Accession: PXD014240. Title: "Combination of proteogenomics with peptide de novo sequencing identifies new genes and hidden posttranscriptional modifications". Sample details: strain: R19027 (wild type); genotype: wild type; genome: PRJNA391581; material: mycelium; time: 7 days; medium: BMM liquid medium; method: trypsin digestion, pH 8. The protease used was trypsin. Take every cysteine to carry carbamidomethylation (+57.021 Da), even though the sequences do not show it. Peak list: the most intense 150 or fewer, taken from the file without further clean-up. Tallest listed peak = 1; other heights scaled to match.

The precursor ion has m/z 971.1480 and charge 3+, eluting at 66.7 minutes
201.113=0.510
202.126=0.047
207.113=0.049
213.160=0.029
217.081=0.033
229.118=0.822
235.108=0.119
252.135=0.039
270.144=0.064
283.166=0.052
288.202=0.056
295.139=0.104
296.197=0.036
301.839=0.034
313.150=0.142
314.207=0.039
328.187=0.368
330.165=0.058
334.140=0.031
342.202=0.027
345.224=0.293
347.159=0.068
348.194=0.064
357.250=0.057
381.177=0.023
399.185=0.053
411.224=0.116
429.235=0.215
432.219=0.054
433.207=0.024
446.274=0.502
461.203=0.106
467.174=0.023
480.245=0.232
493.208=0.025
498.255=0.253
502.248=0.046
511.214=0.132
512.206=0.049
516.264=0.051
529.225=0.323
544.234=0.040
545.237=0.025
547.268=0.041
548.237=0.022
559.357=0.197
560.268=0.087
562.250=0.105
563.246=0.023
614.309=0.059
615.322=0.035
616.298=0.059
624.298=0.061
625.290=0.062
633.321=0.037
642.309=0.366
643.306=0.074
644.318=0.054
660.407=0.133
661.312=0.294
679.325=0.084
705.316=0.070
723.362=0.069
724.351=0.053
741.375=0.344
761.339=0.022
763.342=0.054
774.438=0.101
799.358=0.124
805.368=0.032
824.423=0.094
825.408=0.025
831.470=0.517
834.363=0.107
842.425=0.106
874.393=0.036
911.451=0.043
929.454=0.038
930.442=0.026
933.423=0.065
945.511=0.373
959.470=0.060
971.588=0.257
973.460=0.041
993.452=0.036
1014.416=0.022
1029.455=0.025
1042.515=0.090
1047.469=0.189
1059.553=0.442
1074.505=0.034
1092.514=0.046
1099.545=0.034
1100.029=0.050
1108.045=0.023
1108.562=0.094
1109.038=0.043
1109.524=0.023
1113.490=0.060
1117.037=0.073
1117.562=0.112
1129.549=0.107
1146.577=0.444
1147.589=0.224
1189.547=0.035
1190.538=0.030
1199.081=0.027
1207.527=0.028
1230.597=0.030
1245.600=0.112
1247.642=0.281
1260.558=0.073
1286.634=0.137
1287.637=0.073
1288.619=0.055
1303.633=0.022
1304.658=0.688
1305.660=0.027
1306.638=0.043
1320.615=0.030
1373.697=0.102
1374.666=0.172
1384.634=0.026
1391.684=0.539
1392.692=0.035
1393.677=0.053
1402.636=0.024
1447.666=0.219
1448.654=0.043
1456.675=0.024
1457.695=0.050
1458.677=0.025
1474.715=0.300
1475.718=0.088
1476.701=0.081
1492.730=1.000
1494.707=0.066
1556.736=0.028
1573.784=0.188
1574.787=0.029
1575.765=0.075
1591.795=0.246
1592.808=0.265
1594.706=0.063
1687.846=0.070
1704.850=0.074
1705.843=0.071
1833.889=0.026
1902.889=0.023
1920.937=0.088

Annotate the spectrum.
  288.20 y(2)
  345.22 y(3)
  446.27 y(4)
  559.36 y(5)
  660.41 y(6)
  774.44 y(7)
  831.47 y(8)
  945.51 y(9)
  1059.55 y(10)
  1146.58 y(11)
  1247.64 y(12)
  1304.66 y(13)
  1391.68 y(14)
  1492.73 y(15)
  1591.80 y(16)
  1920.94 y(19)
  1117.04 y(22)++
  229.12 b(2)
  328.19 b(3)
  429.24 b(4)
  516.26 b(5)
  679.33 b(6)
  1207.53 b(11)
  1320.62 b(12)
  1042.52 y(10)-NH3
  1129.55 y(11)-NH3
  1230.60 y(12)-NH3
  615.32 y(12)-H2O++
  1286.63 y(13)-H2O
  644.32 y(13)-NH3++
  1373.70 y(14)-H2O
  1374.67 y(14)-NH3
  1474.72 y(15)-H2O
  1573.78 y(16)-H2O
  1687.85 y(17)-NH3
  1108.05 y(22)-H2O++
  1108.56 y(22)-NH3++
  411.22 b(4)-H2O
  498.26 b(5)-H2O
  661.31 b(6)-H2O
  973.46 b(9)-H2O
  1189.55 b(11)-H2O
  213.16 int(LV)
  217.08 int(SE)
  295.14 int(PSQ-H2O)
  296.20 int(LVT-H2O)
  313.15 int(PSQ)
  314.21 int(LVT)
  330.17 int(SEI)
  342.20 int(EIV)
  529.23 int(PSQSE)
  642.31 int(PSQSEI)
  1147.59 y(11) isotope
  1287.64 y(13)-H2O isotope
  1305.66 y(13) isotope
  1392.69 y(14) isotope
  1475.72 y(15)-H2O isotope
  1574.79 y(16)-H2O isotope
  1592.81 y(16) isotope

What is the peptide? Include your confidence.
DLVTSYPSQSEIVTSGTSNNGNTITGIR 99%

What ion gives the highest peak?
The peak at m/z 1492.730 is y(15): the last 15 residues (TSGTSNNGNTITGIR), charge 1+.

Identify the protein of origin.
Peptidase M14 domain-containing protein (SMACR_02021, A0A8S8ZUH1), residues 134 to 161.

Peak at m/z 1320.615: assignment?
That peak, m/z 1320.615, is b(12): the first 12 residues (DLVTSYPSQSEI), charge 1+.